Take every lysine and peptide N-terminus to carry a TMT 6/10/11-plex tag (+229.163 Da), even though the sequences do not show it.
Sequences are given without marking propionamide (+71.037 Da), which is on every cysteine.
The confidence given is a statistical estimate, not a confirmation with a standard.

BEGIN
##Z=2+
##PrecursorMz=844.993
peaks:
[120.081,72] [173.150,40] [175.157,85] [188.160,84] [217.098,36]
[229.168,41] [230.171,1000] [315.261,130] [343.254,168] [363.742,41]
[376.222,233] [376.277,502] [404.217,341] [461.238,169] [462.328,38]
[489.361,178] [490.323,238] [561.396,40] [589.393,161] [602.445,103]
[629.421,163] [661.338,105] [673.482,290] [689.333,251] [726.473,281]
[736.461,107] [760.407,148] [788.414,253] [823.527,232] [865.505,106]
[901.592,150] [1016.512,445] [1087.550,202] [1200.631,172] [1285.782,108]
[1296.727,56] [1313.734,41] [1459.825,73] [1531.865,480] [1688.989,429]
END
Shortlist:
* CGPMVLDALIK [99%]
Molecular formula: C70[13C]8H135N15[15N]2O19S2
Calculated monoisotopic mass: 1687.9771 Da
Explained intensity: 60%
Backbone bonds with an ion: 8 of 10
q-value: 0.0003
Taxon: Mus musculus
Measured neutral mass: 1687.971 Da
Peak labels:
230.171: whole tag
376.222: a1
376.277: y1
404.217: b1
461.238: b2
489.361: y2
602.445: y3
661.338: a4
673.482: y4
689.333: b4
901.592: y6
1016.512: b7
1087.550: b8
1200.631: b9
1285.782: y10
1688.989: prec

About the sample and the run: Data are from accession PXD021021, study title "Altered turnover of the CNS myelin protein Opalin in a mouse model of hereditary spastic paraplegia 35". Source species: Mus musculus. Sample details: material: brain myelin; mixed conditions: wild type and FA2H knockout at 6, 13 and 17 months. The digest was prepared with trypsin. The mass spectrometer was LTQ Orbitrap Velos. Note that fragments of known charge are reported as if singly charged.